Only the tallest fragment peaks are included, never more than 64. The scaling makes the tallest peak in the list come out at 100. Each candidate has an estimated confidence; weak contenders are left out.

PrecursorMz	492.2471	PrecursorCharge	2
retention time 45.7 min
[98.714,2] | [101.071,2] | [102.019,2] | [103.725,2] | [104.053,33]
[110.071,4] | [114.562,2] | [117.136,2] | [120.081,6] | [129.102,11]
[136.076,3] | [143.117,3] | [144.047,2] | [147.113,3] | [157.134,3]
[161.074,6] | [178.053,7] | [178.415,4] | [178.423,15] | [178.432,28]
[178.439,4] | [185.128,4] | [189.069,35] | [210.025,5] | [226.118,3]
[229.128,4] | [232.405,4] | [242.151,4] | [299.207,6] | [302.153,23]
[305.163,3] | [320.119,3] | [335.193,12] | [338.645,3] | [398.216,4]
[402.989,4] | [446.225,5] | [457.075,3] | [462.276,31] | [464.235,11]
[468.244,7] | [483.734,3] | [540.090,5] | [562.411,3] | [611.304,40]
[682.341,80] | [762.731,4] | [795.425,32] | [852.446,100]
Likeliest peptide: MGLAFESTK (confident)
Elemental formula: C43H70N10O14S
Backbone bonds with an ion: 7 of 8
Source protein: Apolipoprotein B-100 (APOB, P04114)
Residues: 306-314
Organism: Homo sapiens
Precursor neutral mass: 982.480 Da
Annotation: 852.45 is y8, 682.34 is y6, 611.30 is y5, 189.07 is b2, 104.05 is immonium M, 795.43 is y7, 302.15 is b3, 335.19 is y3, 129.10 is y1-H2O, 464.24 is y4, 120.08 is immonium F, 161.07 is a2, 446.23 is y4-H2O, 398.22 is y7^2, 185.13 is internal LA, 242.15 is internal GLA, 483.73 is parent-NH3^2, 147.11 is y1, 157.13 is internal LA-CO

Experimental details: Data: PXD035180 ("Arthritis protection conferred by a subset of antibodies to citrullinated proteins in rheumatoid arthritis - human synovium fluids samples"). The sample was prepared from Homo sapiens. Sample conditions: material: synovial fluid, immunoprecipitated; clinical group: rheumatoid arthritis. Peptides were produced with trypsin as the protease. Acquisition details: instrument Orbitrap Fusion Lumos, fragmentation HCD.